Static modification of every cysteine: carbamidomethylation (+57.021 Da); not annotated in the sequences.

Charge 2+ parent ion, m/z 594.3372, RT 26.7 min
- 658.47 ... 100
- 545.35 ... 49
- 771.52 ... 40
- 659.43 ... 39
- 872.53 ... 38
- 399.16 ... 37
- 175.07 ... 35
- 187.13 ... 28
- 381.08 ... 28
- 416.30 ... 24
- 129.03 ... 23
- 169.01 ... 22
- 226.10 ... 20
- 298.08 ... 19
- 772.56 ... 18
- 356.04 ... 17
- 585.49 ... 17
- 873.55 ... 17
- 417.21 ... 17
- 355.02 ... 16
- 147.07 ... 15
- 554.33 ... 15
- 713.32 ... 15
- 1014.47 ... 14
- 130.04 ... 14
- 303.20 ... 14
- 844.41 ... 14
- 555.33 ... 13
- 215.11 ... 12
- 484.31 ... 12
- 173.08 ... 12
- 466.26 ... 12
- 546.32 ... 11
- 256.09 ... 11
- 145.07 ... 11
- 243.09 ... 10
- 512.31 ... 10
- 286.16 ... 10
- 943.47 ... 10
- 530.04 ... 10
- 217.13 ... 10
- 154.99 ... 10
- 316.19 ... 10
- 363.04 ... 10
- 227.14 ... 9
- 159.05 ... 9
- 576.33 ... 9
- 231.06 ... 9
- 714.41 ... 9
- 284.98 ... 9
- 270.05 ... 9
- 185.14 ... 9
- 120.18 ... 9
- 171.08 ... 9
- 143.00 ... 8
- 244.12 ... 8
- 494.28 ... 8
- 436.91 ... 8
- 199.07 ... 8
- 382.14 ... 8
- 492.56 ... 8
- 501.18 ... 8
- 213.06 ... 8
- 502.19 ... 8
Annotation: 175.07 = y1 | 303.20 = y2 | 416.30 = y3 | 545.35 = y4 | 658.47 = y5 | 771.52 = y6 | 872.53 = y7 | 436.91 = y7^2 | 501.18 = y8^2 | 530.04 = y9^2 | 187.13 = b2 | 316.19 = b3 | 417.21 = b4 | 286.16 = y2-NH3 | 492.56 = y8-H2O^2 | 169.01 = b2-H2O | 298.08 = b3-H2O | 399.16 = b4-H2O | 512.31 = b5-H2O | 159.05 = a2 | 585.49 = precursor-H2O^2 | 546.32 = y4+i | 659.43 = y5+i | 772.56 = y6+i | 873.55 = y7+i
Potential peptides:
#1 EGETIIELKR	0.99
Formula: C51H90N14O18 | Error: +3.4 ppm | Share of listed intensity explained: 57% | Bonds covered: 9 of 9 | Observed mass: 1186.660 Da

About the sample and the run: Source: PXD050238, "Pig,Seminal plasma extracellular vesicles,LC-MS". The sample was obtained from Sus scrofa domesticus. Experimental condition: strain: Yorkshire; material: seminal plasma extracellular vesicles; extract: ultracentrifugation-isolated vesicles, urea lysis, FASP trypsin digest. Protein cleavage by trypsin. Data were collected with HCD fragmentation on Orbitrap Fusion. The fragment scans are low resolution (about ±0.5 m/z).